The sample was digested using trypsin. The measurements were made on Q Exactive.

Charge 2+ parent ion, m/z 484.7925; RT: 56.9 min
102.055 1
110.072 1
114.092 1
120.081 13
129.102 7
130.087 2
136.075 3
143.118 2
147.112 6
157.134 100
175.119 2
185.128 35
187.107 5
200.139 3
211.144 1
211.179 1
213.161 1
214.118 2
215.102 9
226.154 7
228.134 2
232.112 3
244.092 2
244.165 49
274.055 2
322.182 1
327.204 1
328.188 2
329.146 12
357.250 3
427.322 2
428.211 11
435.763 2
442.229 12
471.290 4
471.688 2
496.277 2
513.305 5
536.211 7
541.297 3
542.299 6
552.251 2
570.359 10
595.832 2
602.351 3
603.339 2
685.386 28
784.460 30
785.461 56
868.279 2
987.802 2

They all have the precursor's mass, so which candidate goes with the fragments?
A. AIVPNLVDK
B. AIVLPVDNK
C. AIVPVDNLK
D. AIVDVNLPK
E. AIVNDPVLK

D: AIVDVNLPK. Matched b and y ions by option: 4 for A, 4 for B, 4 for C, 8 for D and 4 for E.

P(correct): 99%
Fragment matches: y1 = 147.112, y2 = 244.165, y3 = 357.250, y4 = 471.290, y5 = 570.359, y6 = 685.386, y7 = 784.460, b2 = 185.128, y1-H2O = 129.102, y1-NH3 = 130.087, y2-H2O = 226.154, a2 = 157.134, int(VD-CO) = 187.107, int(NL-CO) = 200.139, int(LP) = 211.144, int(IV) = 213.161, int(VN) = 214.118, int(VD) = 215.102, int(NL) = 228.134, int(VNL) = 327.204, int(IVD) = 328.188, int(DVN) = 329.146, int(VDVN) = 428.211, int(DVNL) = 442.229